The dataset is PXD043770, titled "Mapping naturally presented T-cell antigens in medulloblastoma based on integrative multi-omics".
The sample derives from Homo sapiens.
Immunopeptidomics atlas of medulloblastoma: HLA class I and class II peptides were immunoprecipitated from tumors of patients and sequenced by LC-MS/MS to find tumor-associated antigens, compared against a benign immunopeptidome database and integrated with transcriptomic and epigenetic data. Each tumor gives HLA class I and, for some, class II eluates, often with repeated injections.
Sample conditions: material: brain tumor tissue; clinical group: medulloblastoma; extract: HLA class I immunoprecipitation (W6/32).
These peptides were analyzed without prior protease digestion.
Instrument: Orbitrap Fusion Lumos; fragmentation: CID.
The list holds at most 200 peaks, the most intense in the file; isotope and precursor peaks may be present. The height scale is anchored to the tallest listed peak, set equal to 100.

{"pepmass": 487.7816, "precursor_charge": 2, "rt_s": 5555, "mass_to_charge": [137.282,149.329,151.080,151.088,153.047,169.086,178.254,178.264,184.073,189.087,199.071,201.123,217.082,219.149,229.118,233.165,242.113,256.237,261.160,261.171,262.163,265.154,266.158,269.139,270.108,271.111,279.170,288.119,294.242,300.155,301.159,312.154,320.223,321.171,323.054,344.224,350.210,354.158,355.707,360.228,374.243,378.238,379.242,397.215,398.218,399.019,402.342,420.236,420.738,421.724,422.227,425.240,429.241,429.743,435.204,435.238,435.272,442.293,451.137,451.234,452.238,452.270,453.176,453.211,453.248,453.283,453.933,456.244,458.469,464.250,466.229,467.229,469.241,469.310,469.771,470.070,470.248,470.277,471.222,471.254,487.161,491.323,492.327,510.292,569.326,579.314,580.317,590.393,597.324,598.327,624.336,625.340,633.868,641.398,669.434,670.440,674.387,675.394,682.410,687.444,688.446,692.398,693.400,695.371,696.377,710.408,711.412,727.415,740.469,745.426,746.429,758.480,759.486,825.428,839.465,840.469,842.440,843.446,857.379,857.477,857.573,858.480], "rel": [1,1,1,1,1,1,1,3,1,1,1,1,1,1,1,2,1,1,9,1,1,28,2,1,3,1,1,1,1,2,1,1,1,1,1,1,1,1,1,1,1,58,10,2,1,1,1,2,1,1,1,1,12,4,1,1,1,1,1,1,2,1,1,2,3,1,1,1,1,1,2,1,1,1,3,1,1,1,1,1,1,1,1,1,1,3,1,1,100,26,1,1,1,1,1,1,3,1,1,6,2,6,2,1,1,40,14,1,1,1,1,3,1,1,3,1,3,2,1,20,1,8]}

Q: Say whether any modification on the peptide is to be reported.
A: The answer is no.

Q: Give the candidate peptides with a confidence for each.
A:
1. DTAPVIIFV - 0.99

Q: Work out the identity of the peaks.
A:
265.154 y2
378.238 y3
491.323 y4
590.393 y5
687.444 y6
758.480 y7
217.082 b2
288.119 b3
597.324 b6
710.408 b7
857.477 b8
360.228 y3-H2O
199.071 b2-H2O
270.108 b3-H2O
466.229 b5-H2O
579.314 b6-H2O
692.398 b7-H2O
839.465 b8-H2O
189.087 a2
569.326 a6
682.410 a7
233.165 IF-CO internal
261.160 IF internal
374.243 IIF internal
262.163 IF internal 13C
266.158 y2 13C
271.111 b3-H2O 13C
379.242 y3 13C
467.229 b5-H2O 13C
492.327 y4 13C
580.317 b6-H2O 13C
598.327 b6 13C
688.446 y6 13C
693.400 b7-H2O 13C
711.412 b7 13C
759.486 y7 13C
840.469 b8-H2O 13C
858.480 b8 13C
Likely interfering peptide: DLAPINAFI, charge 2, m/z 487.27; its peaks: b2 229.118, y2 279.170, b3 300.155, y3 350.210, y4 464.250, b5 510.292, b6 624.336, y6 674.387, b7 695.371, y7 745.426, b8 842.440